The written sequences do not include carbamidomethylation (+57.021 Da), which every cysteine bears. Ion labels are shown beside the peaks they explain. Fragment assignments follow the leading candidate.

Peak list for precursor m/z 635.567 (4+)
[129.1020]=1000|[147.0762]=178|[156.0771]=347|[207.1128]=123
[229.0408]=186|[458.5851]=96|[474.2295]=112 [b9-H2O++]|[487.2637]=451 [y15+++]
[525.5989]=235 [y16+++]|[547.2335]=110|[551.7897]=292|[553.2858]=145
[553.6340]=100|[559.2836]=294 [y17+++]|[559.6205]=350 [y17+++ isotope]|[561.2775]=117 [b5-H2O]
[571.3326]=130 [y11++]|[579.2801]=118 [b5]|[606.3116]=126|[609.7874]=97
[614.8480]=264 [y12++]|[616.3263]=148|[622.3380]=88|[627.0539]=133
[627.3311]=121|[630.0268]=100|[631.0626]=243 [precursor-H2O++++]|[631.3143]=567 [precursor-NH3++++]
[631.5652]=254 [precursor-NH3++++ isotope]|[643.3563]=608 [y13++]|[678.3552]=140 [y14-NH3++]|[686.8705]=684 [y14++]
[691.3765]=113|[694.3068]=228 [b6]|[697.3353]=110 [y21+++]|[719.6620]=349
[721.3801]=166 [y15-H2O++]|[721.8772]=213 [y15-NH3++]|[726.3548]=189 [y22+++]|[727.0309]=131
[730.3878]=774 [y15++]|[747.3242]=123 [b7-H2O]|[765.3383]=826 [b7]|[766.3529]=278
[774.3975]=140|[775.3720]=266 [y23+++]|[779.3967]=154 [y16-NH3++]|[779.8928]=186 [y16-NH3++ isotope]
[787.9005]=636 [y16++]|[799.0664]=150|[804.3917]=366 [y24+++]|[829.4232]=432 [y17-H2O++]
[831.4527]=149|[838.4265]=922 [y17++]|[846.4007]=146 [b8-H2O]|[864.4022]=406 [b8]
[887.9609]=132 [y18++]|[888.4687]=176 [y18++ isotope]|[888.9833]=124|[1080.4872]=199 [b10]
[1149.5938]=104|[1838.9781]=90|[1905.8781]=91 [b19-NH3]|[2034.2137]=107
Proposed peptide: KSFSEDAVTDSSGSGTLPRARGRAS
Certainty: 0.99
Mods: none
Explained intensity: 69%
Cleavages seen: 14 of 24
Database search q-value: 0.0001
Protein: Inverted formin-2 (INF2, Q27J81)
Species: Homo sapiens
Stretches of unproven order: G15-S25

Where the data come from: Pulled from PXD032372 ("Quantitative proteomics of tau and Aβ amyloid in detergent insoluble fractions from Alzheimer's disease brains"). The sample was sourced from Homo sapiens. Experimental condition: material: frontal cortex; clinical group: Alzheimer's disease. Digested with Lys-N. Acquired on Orbitrap Eclipse with HCD.